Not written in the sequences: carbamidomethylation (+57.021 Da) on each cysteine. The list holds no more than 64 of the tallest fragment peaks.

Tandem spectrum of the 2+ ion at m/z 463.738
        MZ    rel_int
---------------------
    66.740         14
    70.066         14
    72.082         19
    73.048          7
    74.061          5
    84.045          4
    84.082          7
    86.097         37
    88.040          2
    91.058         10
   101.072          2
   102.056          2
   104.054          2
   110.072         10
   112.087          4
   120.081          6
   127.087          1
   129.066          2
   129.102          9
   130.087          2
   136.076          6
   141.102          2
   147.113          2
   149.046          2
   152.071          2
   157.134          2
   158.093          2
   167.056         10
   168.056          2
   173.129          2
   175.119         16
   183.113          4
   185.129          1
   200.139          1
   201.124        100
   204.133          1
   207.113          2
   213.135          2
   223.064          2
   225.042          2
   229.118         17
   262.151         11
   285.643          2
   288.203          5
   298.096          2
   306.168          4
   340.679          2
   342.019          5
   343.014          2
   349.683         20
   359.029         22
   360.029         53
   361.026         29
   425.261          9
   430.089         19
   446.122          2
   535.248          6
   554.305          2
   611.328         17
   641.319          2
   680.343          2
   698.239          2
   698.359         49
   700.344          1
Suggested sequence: DLSGEHLR
Posterior probability: 99%
Mods: none; Monoisotopic mass: 925.4617 Da; Intensity explained: 50%; Bonds covered: 6 of 7; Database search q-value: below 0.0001; From protein: Uncharacterized protein (Pden_3092, A1B6M9); Protein positions: 358-365; Species: Paracoccus denitrificans; Precursor neutral mass: 925.461 Da; Order taken from the database: D1-L2
Peak identities:
84.05	immonium E-H2O
86.10	immonium L/I
88.04	a1
102.06	immonium E
110.07	immonium H
112.09	immonium R-NH3
158.09	y1-NH3
175.12	y1
201.12	a2
229.12	b2
288.20	y2
306.17	y5(2+)
340.68	y6-H2O(2+)
349.68	y6(2+)
425.26	y3
554.31	y4
611.33	y5
680.34	y6-H2O
698.36	y6

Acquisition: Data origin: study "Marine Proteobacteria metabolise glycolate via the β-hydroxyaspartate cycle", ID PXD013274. Sample species: Paracoccus denitrificans PD1222. Recorded for this sample: strain: PD1222; material: cells; time: mid-exponential phase; extract: SDS lysate, tryptic peptides (SP3). The protease here was trypsin. The experiment used Q Exactive as its mass spectrometer.